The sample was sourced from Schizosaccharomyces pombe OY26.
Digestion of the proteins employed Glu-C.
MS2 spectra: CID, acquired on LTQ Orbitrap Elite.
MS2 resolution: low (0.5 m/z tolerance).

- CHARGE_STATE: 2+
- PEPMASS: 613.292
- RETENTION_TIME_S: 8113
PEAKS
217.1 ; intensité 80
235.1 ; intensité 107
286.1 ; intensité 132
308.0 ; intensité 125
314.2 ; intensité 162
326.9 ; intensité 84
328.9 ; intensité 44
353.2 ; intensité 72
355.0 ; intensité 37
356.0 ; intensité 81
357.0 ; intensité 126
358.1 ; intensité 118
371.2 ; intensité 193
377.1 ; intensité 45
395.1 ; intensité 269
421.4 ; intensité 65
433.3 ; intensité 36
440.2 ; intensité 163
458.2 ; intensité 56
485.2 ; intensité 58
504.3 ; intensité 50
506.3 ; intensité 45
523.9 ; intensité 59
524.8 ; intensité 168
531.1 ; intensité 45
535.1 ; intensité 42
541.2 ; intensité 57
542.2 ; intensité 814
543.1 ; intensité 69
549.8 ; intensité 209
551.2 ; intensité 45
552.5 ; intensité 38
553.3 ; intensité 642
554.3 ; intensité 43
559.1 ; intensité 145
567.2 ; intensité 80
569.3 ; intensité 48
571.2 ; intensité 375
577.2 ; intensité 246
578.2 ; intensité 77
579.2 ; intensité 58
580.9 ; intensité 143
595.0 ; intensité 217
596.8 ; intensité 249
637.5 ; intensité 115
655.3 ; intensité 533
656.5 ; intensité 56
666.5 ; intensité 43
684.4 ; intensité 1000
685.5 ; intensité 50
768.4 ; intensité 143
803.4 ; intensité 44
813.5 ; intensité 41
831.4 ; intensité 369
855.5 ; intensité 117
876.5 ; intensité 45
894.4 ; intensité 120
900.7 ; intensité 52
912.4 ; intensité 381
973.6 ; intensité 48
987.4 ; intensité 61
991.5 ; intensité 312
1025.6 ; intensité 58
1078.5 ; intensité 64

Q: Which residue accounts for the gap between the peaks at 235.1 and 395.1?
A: A residue mass of 160.0, that of cysteine (C) with carbamidomethylation, matches the observed gap of 160.0.

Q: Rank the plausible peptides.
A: (ac)-SAIGSLIFC(cam)SE
Certainty: high
Other possibilities: n/a

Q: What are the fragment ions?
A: 217.1 y2-H2O; 235.1 y2; 286.1 a3; 314.2 b3; 353.2 b4-H2O; 371.2 b4; 377.1 y3-H2O; 395.1 y3; 440.2 b5-H2O; 458.2 b5; 542.2 y4; 543.1 y4 isotope; 553.3 b6-H2O; 554.3 b6-H2O isotope; 571.2 b6; 655.3 y5; 666.5 b7-H2O; 684.4 b7; 685.5 b7 isotope; 768.4 y6; 803.4 a8; 813.5 b8-H2O; 831.4 b8; 855.5 y7; 894.4 y8-H2O; 912.4 y8; 991.5 b9; 1025.6 y9

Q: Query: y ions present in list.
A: y2, y3, y4, y5, y6, y7, y8 and y9.

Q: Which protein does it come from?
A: DNA-directed RNA polymerase I subunit RPA12 (rpa12, O94703), residues 2 to 12.

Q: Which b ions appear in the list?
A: b3, b4, b5, b6, b7, b8 and b9.

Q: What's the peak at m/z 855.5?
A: Assignment for m/z 855.5: y7, i.e. the last 7 residues (SLIFCSE), charge 1+.